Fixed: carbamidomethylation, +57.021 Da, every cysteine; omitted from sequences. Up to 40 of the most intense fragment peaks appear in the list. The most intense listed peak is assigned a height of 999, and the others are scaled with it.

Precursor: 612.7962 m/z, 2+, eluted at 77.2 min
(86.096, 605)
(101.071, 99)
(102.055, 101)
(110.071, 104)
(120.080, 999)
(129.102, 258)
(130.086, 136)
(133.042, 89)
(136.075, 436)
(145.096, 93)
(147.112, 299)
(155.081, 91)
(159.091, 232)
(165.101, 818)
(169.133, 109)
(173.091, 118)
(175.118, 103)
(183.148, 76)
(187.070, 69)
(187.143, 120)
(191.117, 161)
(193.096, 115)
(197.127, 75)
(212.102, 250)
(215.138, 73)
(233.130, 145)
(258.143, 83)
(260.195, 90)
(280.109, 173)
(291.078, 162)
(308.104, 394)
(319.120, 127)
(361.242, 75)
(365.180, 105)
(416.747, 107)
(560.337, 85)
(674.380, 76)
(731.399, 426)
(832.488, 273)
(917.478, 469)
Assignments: Imm-L/I at 86.096 | Imm-Q at 101.071 | Imm-F at 120.080 | y1-H2O at 129.102 | y1-NH3 at 130.086 | Imm-C(cam) at 133.042 | y1 at 147.112 | Imm-W at 159.091 | internal-TL-CO at 187.143 | internal-TL-H2O at 197.127 | internal-TL at 215.138 | y2 at 260.195 | a2 at 280.109 | b2 at 308.104 | y3 at 361.242 | y5 at 560.337 | y6 at 674.380 | y7 at 731.399 | y8 at 917.478
Proposed peptide: FCWGNAQTLK
Posterior probability: 0.99
Elemental formula: C55H81N15O15S
Precursor error: +1.7 ppm
Explained intensity: 57%
Bond coverage: 7 of 9
Source protein: Nardilysin b (N-arginine dibasic convertase) (NRDC, A0A671VPY5)

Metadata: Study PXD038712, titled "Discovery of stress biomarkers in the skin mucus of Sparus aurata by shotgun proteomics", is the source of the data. organism=Sparus aurata. Sample details: material: skin mucus; treatment: repeated net-handling. Digestion: trypsin. Source instrument: Q Exactive.